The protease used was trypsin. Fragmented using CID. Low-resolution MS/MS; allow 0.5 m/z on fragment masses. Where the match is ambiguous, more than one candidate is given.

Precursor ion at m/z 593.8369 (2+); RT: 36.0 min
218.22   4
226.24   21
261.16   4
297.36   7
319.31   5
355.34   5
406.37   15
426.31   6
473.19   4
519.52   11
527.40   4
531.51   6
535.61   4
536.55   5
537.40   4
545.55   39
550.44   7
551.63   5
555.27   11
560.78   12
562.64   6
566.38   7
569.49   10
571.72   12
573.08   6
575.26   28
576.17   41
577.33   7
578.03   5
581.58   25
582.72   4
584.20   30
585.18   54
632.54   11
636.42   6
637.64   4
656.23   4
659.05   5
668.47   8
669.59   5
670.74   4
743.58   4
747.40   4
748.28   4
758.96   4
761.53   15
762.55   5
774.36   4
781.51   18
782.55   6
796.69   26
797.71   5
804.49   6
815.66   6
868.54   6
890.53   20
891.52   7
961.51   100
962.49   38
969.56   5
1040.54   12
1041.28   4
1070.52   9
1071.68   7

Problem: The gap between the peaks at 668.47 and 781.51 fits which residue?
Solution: They sit 113.04 apart, and that matches leucine or isoleucine (L/I) (residue mass 113.08).

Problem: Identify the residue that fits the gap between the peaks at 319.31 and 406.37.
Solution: Gap 87.06: serine (S), residue mass 87.03.

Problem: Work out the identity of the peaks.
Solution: [(218.22, "y2"), (226.24, "b2"), (297.36, "b3"), (319.31, "y3"), (406.37, "y4"), (426.31, "b4"), (519.52, "y5"), (527.40, "a5"), (545.55, "y10++"), (555.27, "b5"), (585.18, "p-H2O++"), (632.54, "y6"), (668.47, "b6"), (743.58, "y7-H2O"), (761.53, "y7"), (762.55, "y7 isotope"), (781.51, "b7"), (782.55, "b7 isotope"), (868.54, "b8"), (890.53, "y8"), (891.52, "y8 isotope"), (961.51, "y9"), (962.49, "y9 isotope"), (969.56, "b9"), (1040.54, "b10")]

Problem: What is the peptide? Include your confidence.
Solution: PKAEELLSTAK
Confidence in the match: high